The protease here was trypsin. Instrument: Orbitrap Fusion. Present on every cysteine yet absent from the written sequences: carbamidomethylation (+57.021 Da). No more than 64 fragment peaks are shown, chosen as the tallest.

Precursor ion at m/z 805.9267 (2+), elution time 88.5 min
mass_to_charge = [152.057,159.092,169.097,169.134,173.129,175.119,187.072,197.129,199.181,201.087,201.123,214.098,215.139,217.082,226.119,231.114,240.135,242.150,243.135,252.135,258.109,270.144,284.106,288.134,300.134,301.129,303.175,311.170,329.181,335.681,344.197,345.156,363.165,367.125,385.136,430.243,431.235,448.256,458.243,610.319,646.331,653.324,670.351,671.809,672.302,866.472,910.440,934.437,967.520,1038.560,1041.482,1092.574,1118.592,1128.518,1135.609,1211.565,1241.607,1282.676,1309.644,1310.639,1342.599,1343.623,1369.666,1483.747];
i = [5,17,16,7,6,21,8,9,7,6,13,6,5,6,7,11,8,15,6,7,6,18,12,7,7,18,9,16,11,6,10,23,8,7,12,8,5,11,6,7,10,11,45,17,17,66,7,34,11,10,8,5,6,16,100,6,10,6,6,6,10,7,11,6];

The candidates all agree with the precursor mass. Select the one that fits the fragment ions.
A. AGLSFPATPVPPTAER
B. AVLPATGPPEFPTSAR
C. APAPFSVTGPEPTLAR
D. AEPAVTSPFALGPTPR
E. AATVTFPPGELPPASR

Result: A, AGLSFPATPVPPTAER.

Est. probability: 0.99
Peak assignments: 1135.609 is b12, 866.472 is y8, 670.351 is y6, 175.119 is y1, 270.144 is PAT internal, 311.170 is b4-H2O, 242.150 is b3, 967.520 is y9, 329.181 is b4, 653.324 is y6-NH3, 1038.560 is b11, 252.135 is PAT-H2O internal, 458.243 is b5-H2O, 1282.676 is y12, 1118.592 is y11-NH3
Likely also present: KLQLSMTYPMSVGR, 2+, precursor 805.92. Ions: 646.331 is y6, 910.440 is y8, 1041.482 is y9, 1128.518 is y10, 1241.607 is y11, 1369.666 is y12